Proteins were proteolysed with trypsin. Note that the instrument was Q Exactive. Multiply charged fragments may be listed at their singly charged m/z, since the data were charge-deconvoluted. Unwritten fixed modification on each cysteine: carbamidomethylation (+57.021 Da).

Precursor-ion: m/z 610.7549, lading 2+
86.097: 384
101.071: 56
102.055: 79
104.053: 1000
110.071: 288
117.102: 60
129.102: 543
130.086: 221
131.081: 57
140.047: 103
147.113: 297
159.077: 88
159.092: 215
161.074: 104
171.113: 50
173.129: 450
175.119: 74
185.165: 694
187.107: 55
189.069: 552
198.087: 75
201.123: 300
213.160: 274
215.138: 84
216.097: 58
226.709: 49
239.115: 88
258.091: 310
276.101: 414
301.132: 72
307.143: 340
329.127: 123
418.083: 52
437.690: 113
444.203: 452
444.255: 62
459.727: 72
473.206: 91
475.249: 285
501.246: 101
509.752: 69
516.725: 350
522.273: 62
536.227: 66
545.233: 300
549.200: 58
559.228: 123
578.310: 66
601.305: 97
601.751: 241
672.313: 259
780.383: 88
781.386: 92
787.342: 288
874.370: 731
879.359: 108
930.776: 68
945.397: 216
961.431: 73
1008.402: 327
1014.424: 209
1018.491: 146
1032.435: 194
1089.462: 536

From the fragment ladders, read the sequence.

Precursor at m/z 610.7549 and 2+, hence neutral mass 1219.495 Da.

Reading from the C-terminal end, the y series starts at water plus a proton (19.018):
y1 147.113: +128.095 = K
y2 307.143: +160.030 = C(+57.02)
y3 444.203: +137.060 = H
y4 559.228: +115.025 = D
y5 672.313: +113.085 = L/I
y6 787.342: +115.029 = D
y7 874.370: +87.028 = S
y8 945.397: +71.027 = A
y9 1032.435: +87.038 = S
y10 1089.462: +57.027 = G
Gap between the last y ion and the whole peptide (MH+): 131.04 = M

b ladder from the N-terminus, baseline proton = 1.007:
b2 189.069: +188.062 = perhaps G + M, or S + T (order unknown)
b3 276.101: +87.032 = S
b 549.200: +273.099 = perhaps C(+57.02) + L/I, or S + W (order unknown)

For the matched peptide, MGSASDIDHCK, the calculated mass is 1219.496 Da. These steps cannot tell L from I.

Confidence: 99%
Labelled peaks: imm(L/I) 86.097, imm(M) 104.053, imm(H) 110.071, y1-H2O 129.102, y1-NH3 130.086, internal-SA-CO 131.081, y1 147.113, internal-SA 159.077, a2 161.074, b2 189.069, internal-GSA-H2O 198.087, internal-GSA 216.097, b3-H2O 258.091, b3 276.101, y2 307.143, b4-H2O 329.127, y7^2 437.690, y3 444.203, y8^2 473.206, y9^2 516.725, y10-H2O^2 536.227, y10^2 545.233, b6 549.200, y4 559.228, parent-H2O^2 601.751, y5 672.313, y6 787.342, y7 874.370, y8 945.397, y9-H2O 1014.424, y9 1032.435, y10 1089.462